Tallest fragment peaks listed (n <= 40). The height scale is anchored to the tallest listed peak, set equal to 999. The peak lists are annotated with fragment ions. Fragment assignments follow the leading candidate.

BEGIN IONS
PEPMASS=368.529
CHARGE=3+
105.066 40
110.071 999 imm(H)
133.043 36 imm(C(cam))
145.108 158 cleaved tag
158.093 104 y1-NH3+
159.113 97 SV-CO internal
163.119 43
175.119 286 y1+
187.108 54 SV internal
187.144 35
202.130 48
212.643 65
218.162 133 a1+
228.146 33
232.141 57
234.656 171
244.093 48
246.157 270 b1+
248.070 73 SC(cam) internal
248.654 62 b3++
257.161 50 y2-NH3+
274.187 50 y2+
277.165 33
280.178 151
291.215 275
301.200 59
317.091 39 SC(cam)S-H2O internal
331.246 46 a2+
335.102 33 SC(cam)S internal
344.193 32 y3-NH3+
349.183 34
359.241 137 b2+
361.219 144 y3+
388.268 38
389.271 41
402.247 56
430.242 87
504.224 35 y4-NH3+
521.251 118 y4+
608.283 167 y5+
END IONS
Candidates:
- (itraq4)-TLHSC(cam)SVR 0.99
Modifications: an iTRAQ 4-plex tag on the N-terminus and carbamidomethylation on C5; Theoretical neutral mass: 1102.5675 Da; Cleavages seen: 7 of 7; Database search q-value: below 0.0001; Source protein: Coatomer subunit beta (Copb1, Q9JIF7); Organism: Mus musculus; Precursor neutral mass: 1102.565 Da; Order not fixed by the main ion series: none

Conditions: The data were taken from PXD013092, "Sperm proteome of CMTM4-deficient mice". Source species: Mus musculus. Conditions of this sample: material: sperm; itraq mix: Cmtm4 knockout and wild type. Digest: trypsin. Data were collected on Q Exactive.